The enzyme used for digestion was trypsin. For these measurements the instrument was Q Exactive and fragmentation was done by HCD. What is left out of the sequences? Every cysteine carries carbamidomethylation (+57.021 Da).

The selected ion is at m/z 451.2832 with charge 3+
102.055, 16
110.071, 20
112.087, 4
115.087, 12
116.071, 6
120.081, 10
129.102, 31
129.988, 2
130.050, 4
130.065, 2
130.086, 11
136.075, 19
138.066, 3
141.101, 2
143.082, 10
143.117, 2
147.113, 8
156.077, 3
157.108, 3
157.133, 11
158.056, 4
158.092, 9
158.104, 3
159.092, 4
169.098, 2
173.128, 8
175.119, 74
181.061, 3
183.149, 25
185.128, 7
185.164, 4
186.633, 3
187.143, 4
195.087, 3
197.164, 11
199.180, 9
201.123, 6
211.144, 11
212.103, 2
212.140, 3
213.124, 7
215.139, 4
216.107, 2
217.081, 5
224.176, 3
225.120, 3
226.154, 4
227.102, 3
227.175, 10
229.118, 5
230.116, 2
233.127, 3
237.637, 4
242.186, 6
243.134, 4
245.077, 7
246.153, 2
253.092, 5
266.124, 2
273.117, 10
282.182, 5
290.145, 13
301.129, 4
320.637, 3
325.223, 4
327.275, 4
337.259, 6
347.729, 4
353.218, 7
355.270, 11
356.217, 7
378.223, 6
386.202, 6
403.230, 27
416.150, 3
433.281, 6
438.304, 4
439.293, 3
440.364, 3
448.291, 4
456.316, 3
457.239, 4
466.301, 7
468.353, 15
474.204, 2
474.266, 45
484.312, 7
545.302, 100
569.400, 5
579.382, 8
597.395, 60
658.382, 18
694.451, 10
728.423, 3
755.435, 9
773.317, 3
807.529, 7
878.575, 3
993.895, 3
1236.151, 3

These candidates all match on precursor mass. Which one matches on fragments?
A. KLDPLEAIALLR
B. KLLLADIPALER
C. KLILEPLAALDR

The answer is C. The number of matched b and y ions is 2 for A, 4 for B and 17 for C.

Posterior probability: 99%
Fragment assignments: 102.055: imm(E) | 112.087: imm(R-NH3) | 115.087: AA-CO internal | 143.082: AA internal | 157.108: y1-H2O | 157.133: LA-CO internal | 158.092: y1-NH3 | 175.119: y1 | 183.149: PL-CO internal | 185.128: LA internal | 199.180: LI-CO internal | 201.123: LD-CO internal | 211.144: PL internal | 215.139: LE-CO internal | 224.176: b2-H2O | 227.102: EP internal | 227.175: LI internal | 229.118: LD internal | 237.637: y4^2+ | 242.186: b2 | 243.134: LE internal | 273.117: y2-NH3 | 282.182: PLA internal | 290.145: y2 | 327.275: a3 | 337.259: b3-H2O | 347.729: b6^2+ | 353.218: PLAA internal | 355.270: b3 | 356.217: ILE internal | 378.223: y7^2+ | 386.202: y3-NH3 | 403.230: y3 | 457.239: y4-NH3 | 466.301: b9-H2O^2+ | 468.353: b4 | 474.266: y4 | 545.302: y5 | 569.400: a5 | 579.382: b5-H2O | 597.395: b5 | 658.382: y6 | 694.451: b6 | 755.435: y7 | 807.529: b7 | 878.575: b8